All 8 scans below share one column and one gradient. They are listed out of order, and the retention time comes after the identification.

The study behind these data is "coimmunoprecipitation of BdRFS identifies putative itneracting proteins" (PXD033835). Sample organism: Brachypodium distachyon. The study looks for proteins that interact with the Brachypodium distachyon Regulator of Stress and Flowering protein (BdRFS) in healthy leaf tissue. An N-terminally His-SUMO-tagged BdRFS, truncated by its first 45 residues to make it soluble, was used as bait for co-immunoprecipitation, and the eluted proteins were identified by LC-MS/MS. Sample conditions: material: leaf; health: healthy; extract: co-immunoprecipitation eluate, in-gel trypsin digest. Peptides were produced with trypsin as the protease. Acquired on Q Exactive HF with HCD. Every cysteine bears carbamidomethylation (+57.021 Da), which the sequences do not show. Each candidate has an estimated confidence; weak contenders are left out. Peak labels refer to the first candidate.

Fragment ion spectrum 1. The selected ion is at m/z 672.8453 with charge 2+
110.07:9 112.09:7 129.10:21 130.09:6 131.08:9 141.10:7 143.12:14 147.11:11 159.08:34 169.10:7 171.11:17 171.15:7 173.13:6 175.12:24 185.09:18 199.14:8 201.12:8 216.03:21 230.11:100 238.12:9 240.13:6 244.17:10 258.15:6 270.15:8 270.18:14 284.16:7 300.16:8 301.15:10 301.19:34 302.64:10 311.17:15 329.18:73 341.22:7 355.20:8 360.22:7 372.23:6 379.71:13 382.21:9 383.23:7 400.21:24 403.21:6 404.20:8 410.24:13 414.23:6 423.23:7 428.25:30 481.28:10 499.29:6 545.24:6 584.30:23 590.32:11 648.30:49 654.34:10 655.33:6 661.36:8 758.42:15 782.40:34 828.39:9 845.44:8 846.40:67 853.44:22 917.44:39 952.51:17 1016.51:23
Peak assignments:
- y1, 147.11
- y5, 648.30
- y7, 846.40
- y8, 917.44
- y9, 1016.51
- b2, 159.08
- b3, 230.11
- b4, 329.18
- b5, 428.25
- b6, 499.29
- y1-18, 129.10
- y1-17, 130.09
- y3-18, 404.20
- y5-64, 584.30
- y7-64, 782.40
- y7-18, 828.39
- y8-64, 853.44
- y9-64, 952.51
- b4-18, 311.17
- b5-18, 410.24
- b6-18, 481.28
- a2, 131.08
- a4, 301.19
- internal AP-28, 141.10
- internal AV-28, 143.12
- internal AP, 169.10
- internal AV, 171.11
- internal VV-28, 171.15
- internal VV, 199.14
- internal APT, 270.15
- internal AVV, 270.18
- internal AAVV, 341.22
Shortlist:
* SAAVVAPTPEQM[+15.9949]K (99%)
RT (min): 7.8

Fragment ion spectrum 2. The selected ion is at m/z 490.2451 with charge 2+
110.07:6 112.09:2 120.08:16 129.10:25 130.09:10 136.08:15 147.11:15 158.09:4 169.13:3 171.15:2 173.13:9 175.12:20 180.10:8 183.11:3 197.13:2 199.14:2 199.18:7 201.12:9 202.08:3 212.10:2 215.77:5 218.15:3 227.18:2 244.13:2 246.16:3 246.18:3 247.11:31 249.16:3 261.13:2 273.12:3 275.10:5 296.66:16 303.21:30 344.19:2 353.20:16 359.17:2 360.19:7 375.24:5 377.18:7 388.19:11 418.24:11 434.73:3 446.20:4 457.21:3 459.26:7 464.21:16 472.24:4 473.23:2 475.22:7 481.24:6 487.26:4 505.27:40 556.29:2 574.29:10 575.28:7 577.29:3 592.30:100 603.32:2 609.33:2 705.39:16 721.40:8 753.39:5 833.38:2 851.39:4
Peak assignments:
- y1, 147.11
- y2, 303.21
- y3, 418.24
- y4, 505.27
- y5, 592.30
- y5^2, 296.66
- y6, 705.39
- y6^2, 353.20
- y7^2, 434.73
- b2, 275.10
- b3, 388.19
- b4, 475.22
- b7, 833.38
- y1-18, 129.10
- y1-17, 130.09
- y4-18, 487.26
- y4-18^2, 244.13
- y5-18, 574.29
- y5-17, 575.28
- y6-18^2, 344.19
- b4-18, 457.21
- a2, 247.11
- a3, 360.19
- parent-18^2, 481.24
- internal LS-28, 173.13
- internal LS-18, 183.11
- internal LS, 201.12
- internal SDR, 359.17
- internal SSDR, 446.20
- imm R-17, 112.09
- imm Y, 136.08
Shortlist:
* [-17.0265]-QYLSSDRK (99%)
RT (min): 6.8

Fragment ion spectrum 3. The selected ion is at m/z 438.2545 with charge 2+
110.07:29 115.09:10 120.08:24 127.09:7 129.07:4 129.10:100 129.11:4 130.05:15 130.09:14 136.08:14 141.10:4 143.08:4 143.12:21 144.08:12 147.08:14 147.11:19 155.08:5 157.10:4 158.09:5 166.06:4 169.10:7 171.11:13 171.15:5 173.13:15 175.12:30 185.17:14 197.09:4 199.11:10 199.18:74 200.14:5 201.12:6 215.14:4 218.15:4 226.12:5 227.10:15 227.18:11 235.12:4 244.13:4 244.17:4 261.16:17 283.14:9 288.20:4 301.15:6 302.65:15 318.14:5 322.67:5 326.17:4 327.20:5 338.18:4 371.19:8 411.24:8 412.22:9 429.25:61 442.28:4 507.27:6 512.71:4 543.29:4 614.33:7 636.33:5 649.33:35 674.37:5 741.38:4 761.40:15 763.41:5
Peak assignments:
- y1, 147.11
- y2, 261.16
- y4, 429.25
- y6, 649.33
- b2, 227.18
- y1-18, 129.10
- y1-17, 130.09
- y2-17, 244.13
- y4-18, 411.24
- y4-17, 412.22
- a2, 199.18
- internal PAN, 283.14
- internal GYP, 318.14
- imm Y, 136.08
Shortlist:
* LIGYPANK (95%)
RT (min): 9.0

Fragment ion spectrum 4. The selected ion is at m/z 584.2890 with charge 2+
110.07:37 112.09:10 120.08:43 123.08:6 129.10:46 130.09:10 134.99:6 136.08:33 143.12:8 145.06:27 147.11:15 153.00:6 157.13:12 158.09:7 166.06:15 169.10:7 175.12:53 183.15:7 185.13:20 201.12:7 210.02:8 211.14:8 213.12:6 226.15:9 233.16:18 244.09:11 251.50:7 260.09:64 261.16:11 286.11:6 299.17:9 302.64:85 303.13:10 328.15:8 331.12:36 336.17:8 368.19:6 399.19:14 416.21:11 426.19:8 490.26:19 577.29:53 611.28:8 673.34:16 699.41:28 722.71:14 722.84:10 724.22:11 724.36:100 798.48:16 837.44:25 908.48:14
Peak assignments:
- y1, 175.12
- y4, 490.26
- y5, 577.29
- y6, 724.36
- y7, 837.44
- y8, 908.48
- b2, 145.06
- b3, 260.09
- b4, 331.12
- y1-17, 158.09
- b5-18, 426.19
- internal AL-28, 157.13
- internal AL, 185.13
- internal LF-28, 233.16
- internal GDA, 244.09
- internal LF, 261.16
- imm R-17, 112.09
- imm F, 120.08
Shortlist:
* SGDALFSSVER (99%)
RT (min): 17.5

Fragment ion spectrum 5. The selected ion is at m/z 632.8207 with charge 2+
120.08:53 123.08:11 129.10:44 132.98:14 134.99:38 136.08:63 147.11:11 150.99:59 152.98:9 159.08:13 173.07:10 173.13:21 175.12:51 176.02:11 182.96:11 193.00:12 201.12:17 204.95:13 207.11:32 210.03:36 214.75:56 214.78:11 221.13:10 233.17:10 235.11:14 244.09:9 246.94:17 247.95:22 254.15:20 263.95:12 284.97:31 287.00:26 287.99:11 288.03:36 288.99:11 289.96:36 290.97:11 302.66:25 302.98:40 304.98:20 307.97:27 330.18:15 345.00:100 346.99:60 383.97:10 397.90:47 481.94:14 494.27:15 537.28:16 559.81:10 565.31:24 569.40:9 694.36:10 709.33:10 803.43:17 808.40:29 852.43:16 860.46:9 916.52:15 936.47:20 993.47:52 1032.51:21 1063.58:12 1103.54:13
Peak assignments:
- y1, 175.12
- y4, 494.27
- y5, 565.31
- y6, 694.36
- y7, 808.40
- y9, 936.47
- y10, 993.47
- b2, 159.08
- y3-17, 330.18
- b3-18, 254.15
- imm F, 120.08
Shortlist:
* GTLGGANEAFATR (99%)
RT (min): 12.9

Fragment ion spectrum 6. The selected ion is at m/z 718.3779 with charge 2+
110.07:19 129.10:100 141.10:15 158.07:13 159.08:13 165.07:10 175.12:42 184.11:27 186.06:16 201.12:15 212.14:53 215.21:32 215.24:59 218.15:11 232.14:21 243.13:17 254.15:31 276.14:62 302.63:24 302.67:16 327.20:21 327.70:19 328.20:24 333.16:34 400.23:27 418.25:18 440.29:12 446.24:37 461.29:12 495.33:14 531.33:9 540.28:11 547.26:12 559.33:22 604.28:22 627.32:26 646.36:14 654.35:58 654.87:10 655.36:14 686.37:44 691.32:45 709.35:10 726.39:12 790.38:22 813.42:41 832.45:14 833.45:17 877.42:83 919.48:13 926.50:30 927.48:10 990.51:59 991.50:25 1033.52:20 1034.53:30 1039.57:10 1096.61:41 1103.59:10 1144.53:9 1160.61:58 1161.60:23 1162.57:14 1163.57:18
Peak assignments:
- y1, 175.12
- y3, 400.23
- y4, 547.26
- y5, 604.28
- y6, 691.32
- y7, 790.38
- y8, 877.42
- y9, 990.51
- y10, 1103.59
- y11, 1160.61
- b2, 276.14
- b3, 333.16
- b4, 446.24
- b5, 559.33
- b6, 646.36
- b8, 832.45
- y6-64, 627.32
- y7-64, 726.39
- y8-64, 813.42
- y11-64, 1096.61
- b2-64, 212.14
- b5-64, 495.33
- a4, 418.25
- a5, 531.33
- parent-64^2, 686.37
Shortlist:
* M[+15.9949]KGLLSVSGM[+15.9949]PQR (99%)
RT (min): 9.4

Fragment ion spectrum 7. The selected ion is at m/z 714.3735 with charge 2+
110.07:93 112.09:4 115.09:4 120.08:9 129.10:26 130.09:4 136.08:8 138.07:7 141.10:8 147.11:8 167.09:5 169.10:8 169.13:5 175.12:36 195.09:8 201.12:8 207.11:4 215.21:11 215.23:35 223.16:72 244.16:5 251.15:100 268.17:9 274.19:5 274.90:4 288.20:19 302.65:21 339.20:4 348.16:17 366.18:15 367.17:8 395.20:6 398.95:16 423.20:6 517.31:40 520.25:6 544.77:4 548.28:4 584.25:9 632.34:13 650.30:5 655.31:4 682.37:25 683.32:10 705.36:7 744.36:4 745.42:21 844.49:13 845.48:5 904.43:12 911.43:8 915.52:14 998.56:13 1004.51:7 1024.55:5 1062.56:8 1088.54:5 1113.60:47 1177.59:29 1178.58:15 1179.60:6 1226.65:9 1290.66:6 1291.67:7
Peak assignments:
- y1, 175.12
- y2, 274.19
- y5, 517.31
- y6, 632.34
- y7, 745.42
- y8, 844.49
- y9, 915.52
- y10, 1062.56
- y11, 1177.59
- y12, 1290.66
- b2, 251.15
- b3, 366.18
- b5, 584.25
- b6, 683.32
- b8, 911.43
- y10-64, 998.56
- y11-64, 1113.60
- b3-18, 348.16
- b5-64, 520.25
- a2, 223.16
- parent-64^2, 682.37
- parent-18^2, 705.36
- imm H, 110.07
- imm R-17, 112.09
- y12 isotope, 1291.67
Shortlist:
* HLDM[+15.9949]AVLDGSVVR (99%)
RT (min): 16.9

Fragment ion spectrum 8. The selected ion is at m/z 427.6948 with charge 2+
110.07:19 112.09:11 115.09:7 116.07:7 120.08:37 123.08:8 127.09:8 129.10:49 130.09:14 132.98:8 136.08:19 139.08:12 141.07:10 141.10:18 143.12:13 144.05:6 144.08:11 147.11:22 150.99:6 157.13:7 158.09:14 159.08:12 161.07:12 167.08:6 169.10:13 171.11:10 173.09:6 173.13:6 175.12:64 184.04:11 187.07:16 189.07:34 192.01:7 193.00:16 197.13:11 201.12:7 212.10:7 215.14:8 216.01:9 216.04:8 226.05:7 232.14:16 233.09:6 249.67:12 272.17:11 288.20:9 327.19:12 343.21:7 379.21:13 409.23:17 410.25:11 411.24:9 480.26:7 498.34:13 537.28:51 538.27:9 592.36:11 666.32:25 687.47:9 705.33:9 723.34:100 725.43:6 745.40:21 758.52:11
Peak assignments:
- y1, 175.12
- y2, 232.14
- y3, 379.21
- y4, 480.26
- y5, 537.28
- y6, 666.32
- y7, 723.34
- b2, 189.07
- y1-17, 158.09
- y7-18, 705.33
- a2, 161.07
- imm R-17, 112.09
- imm F, 120.08
Shortlist:
* MGEGTFGR (99%)
RT (min): 7.2